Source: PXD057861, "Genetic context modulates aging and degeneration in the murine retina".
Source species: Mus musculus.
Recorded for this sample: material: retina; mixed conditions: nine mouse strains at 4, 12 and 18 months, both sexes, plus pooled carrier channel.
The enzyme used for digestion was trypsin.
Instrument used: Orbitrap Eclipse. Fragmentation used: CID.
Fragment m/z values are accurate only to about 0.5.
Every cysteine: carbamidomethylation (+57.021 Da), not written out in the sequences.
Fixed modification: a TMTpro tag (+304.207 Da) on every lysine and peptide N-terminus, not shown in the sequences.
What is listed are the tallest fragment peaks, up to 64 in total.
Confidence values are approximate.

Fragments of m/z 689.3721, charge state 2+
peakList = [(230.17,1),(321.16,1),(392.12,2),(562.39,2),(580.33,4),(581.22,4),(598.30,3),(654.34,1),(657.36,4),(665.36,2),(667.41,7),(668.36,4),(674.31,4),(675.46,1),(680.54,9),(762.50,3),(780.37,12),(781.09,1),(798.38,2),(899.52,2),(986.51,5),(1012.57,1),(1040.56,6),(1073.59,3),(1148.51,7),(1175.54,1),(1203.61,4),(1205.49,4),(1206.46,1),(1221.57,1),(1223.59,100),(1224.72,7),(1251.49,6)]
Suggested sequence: SSTISPYYR - secure, 99%
PTMs: only the fixed ones | Elemental formula: C56[13C]7H97N13[15N]2O19 | Matched intensity: 29% | Backbone bonds with an ion: 6 of 8 | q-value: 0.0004 | From protein: Alpha-crystallin A chain (Cryaa, P24622) | Species: Mus musculus | Observed mass: 1376.730 Da | Specificity: one end was not made by the enzyme
Peak labels:
| m/z | ion |
|---|---|
| 780.37 | b5 or y6-H2O |
| 680.54 | parent-H2O(2+) |
| 667.41 | y5-H2O |
| 1040.56 | b7 |
| 986.51 | y8 |
| 1203.61 | b8 |
| 580.33 | b3 |
| 598.30 | y4 |
| 762.50 | b5-H2O |
| 899.52 | y7 |
| 392.12 | b1 |
| 798.38 | y6 |
| 562.39 | b3-H2O |
| 321.16 | y2-NH3 |